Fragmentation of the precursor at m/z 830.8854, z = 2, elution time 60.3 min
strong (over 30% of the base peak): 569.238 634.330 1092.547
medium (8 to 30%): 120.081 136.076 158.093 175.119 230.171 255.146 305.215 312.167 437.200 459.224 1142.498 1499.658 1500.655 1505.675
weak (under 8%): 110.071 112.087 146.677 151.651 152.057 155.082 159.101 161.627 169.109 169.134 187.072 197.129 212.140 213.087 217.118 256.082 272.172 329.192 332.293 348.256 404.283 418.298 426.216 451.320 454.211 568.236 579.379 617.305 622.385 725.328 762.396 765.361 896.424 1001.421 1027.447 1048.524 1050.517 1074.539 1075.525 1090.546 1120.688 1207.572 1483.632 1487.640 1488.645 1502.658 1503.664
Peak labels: y1 = 175.119 | y2 = 272.172 | y3 = 329.192 | y6 = 634.330 | y8 = 896.424 | y10 = 1092.547 | y11 = 1207.572 | b1 = 454.211 | b2 = 569.238 | b4 = 765.361 | b6 = 1027.447 | y1-NH3 = 158.093 | y2-NH3 = 255.146 | y3-NH3 = 312.167 | y6-NH3 = 617.305 | y10-H2O = 1074.539 | y10-NH3 = 1075.525 | a1 = 426.216 | GP internal = 155.082 | PV-CO internal = 169.134 | PV internal = 197.129 | DP internal = 213.087 | DPVF internal = 459.224 | imm(R-NH3) = 112.087 | imm(F) = 120.081 | whole tag = 305.215
Best candidate: [+304.2071]-C[+45.9877]DPVFDFGTGPR
How sure: very strong, 99%
Monoisotopic mass: 1659.7710 Da
Precursor mass error: -8.9 ppm
Bond coverage: 7 of 11
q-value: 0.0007
Protein: Eukaryotic translation initiation factor 2A (EIF2A, Q9BY44)
Location: 306-317
Protein's organism: Homo sapiens
Observed mass: 1659.756 Da
Order not fixed by the main ion series: P3-V4, F5-D6, F7-T9

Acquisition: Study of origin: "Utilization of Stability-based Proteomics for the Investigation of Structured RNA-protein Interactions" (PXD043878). This sample is of Homo sapiens origin. Conditions of this sample: strain: LNCaP; material: nuclear lysate. Proteins were proteolysed with trypsin. Instrument: Orbitrap Exploris 480, HCD.